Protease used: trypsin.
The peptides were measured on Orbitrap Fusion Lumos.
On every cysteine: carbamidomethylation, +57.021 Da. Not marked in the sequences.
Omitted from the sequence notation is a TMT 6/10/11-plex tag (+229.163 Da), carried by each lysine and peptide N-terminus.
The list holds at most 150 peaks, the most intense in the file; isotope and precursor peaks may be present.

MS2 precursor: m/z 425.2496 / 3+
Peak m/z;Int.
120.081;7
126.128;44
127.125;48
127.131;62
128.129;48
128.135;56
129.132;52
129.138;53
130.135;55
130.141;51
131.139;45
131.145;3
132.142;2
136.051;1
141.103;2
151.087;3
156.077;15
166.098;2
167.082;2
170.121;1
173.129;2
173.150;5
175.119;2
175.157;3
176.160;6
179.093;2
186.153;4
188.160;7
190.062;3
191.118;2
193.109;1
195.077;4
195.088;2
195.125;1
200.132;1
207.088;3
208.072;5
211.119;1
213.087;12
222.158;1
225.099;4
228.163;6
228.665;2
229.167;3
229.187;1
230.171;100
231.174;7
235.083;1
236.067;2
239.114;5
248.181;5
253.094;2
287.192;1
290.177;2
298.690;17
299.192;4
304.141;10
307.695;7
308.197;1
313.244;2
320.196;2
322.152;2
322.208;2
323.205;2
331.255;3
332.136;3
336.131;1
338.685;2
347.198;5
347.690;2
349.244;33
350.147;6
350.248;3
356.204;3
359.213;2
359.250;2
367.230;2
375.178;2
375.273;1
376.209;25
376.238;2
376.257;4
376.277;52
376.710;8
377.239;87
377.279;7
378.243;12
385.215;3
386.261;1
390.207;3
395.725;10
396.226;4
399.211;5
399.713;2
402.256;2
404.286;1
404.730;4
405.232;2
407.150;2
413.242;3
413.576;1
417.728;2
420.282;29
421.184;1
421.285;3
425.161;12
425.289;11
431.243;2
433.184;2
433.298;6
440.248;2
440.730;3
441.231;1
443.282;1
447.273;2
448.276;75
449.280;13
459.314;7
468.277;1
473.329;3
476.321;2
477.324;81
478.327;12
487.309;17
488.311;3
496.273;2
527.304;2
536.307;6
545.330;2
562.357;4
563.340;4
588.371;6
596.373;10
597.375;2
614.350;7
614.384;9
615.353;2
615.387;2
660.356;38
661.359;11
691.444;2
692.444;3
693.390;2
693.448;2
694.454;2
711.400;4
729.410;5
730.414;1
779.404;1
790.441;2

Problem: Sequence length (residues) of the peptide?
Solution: 7 residues long.

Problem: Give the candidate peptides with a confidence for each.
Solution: {"FAPN(deam)HTK": "99%"}

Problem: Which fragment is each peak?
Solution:
230.171  whole tag
377.239  b1
477.324  y2
448.276  b2
127.131  tag reporter
128.135  tag reporter
130.135  tag reporter
129.138  tag reporter
376.277  y1
129.132  tag reporter
130.141  tag reporter
127.125  tag reporter
128.129  tag reporter
131.139  tag reporter
126.128  tag reporter
660.356  b4
349.244  a1
420.282  a2
298.690  y3-H2O²⁺
449.280  b2+i
213.087  PN(deam) internal
478.327  y2+i
378.243  b1+i
661.359  b4+i
596.373  y3-H2O
614.384  y3
120.081  Imm-F
459.314  y2-H2O
377.279  y1+i
307.695  y3²⁺
231.174  whole tag+i
350.147  PN(deam)H internal
399.211  b5²⁺
239.114  HT internal
729.410  y4
225.099  N(deam)H-CO internal
404.730  y5-H2O²⁺
299.192  y3-H2O²⁺+i
711.400  y4-H2O
421.285  a2+i
440.730  b6-H2O²⁺
356.204  y4-H2O²⁺
350.248  a1+i
131.145  tag reporter
390.207  b5-H2O²⁺
545.330  b3
615.387  y3+i
405.232  y5-H2O²⁺+i
597.375  y3-H2O+i
132.142  tag reporter+i
253.094  N(deam)H internal
399.713  b5²⁺+i
359.250  y1-NH3
440.248  y6-H2O²⁺
421.184  APN(deam)H internal
441.231  b6-H2O²⁺+i
730.414  y4+i
779.404  b5-H2O
308.197  y3²⁺+i
211.119  HT-CO internal

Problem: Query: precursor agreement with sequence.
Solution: Error +2.9 ppm vs. calculated m/z 425.2483.